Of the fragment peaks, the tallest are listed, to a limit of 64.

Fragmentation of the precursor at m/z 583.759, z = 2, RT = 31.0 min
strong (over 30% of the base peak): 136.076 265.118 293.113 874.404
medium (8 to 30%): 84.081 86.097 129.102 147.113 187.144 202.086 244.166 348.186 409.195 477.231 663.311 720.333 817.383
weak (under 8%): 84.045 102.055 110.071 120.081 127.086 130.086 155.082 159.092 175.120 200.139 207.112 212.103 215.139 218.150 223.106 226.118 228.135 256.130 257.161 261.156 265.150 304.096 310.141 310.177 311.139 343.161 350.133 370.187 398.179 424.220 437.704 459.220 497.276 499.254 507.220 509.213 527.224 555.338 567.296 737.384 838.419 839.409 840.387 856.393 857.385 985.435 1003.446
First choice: YEGPGWESNK
ID confidence: high
Modified residues: none
Explained intensity: 73%
Bonds covered: 9 of 9
Identified fragments:
| m/z | ion |
|---|---|
| 84.05 | Imm-E-H2O |
| 84.08 | Imm-K-NH3 |
| 102.06 | Imm-E |
| 127.09 | internal GP-CO |
| 129.10 | y1-H2O |
| 130.09 | y1-NH3 |
| 136.08 | Imm-Y |
| 147.11 | y1 |
| 155.08 | internal GP |
| 159.09 | Imm-W |
| 212.10 | internal GPG |
| 261.16 | y2 |
| 265.12 | a2 |
| 293.11 | b2 |
| 348.19 | y3 |
| 350.13 | b3 |
| 398.18 | internal GPGW |
| 409.20 | y7^2 |
| 437.70 | y8^2 |
| 459.22 | y4-H2O |
| 477.23 | y4 |
| 663.31 | y5 |
| 720.33 | y6 |
| 817.38 | y7 |
| 856.39 | y8-H2O |
| 857.39 | y8-NH3 |
| 874.40 | y8 |
| 985.44 | y9-H2O |
| 1003.45 | y9 |

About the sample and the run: Sample species: Maribacter sp. MAR_2009_72. Recorded for this sample: strain: MAR_2009_72 (DSM 29384); material: cells; medium: HaHa_100V with 0.3 g/L casamino acids; treatment: galactose; dose: 2 g/L; time: harvest at OD600 0.25. Proteolysis was carried out with trypsin. How were the spectra acquired? On Q Exactive HF, using HCD.